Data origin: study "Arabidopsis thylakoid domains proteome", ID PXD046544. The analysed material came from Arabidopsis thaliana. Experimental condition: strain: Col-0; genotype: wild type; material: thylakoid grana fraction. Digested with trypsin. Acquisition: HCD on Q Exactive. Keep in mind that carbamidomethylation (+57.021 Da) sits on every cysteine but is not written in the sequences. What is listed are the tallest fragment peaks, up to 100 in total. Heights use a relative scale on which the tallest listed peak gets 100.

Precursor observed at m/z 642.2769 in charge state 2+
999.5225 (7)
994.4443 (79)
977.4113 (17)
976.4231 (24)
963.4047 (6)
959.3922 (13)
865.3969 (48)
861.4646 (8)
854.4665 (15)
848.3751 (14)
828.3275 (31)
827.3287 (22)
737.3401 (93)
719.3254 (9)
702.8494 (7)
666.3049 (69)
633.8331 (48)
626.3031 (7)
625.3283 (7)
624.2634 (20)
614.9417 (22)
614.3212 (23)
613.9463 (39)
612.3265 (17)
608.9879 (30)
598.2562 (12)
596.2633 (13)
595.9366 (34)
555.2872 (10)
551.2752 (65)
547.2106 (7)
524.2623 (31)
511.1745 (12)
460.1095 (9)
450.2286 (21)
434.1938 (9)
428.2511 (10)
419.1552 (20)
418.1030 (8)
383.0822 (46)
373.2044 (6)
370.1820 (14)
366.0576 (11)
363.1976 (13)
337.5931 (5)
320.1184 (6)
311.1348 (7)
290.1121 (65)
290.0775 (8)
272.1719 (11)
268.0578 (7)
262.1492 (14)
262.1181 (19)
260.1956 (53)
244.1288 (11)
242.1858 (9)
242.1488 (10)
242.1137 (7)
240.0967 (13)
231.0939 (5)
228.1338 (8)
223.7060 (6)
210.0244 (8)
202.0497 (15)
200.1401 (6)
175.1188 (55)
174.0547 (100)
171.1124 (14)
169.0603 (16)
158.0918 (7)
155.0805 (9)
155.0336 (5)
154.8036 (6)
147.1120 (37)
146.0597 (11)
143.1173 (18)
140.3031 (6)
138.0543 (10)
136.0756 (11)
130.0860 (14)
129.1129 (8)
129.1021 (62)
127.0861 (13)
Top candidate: AW[Dioxidation]EQADTSTSR
Confidence: 90%
Modifications: dioxidation on W2 | Error: -2.6 ppm | Explained intensity: 38% | Bonds covered: 9 of 10 | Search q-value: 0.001 | Precursor neutral mass: 1282.539 Da
Explained peaks: y1 = 175.12, y2 = 262.15, y3 = 363.20, y4 = 450.23, y5 = 551.28, y6 = 666.30, y7 = 737.34, y8 = 865.40, y9 = 994.44, b2 = 290.11, b3 = 419.16, b4 = 547.21, y1-17 = 158.09, y7-18 = 719.33, y8-17 = 848.38, y9-18 = 976.42, y9-17 = 977.41, a2 = 262.12, imm R = 129.11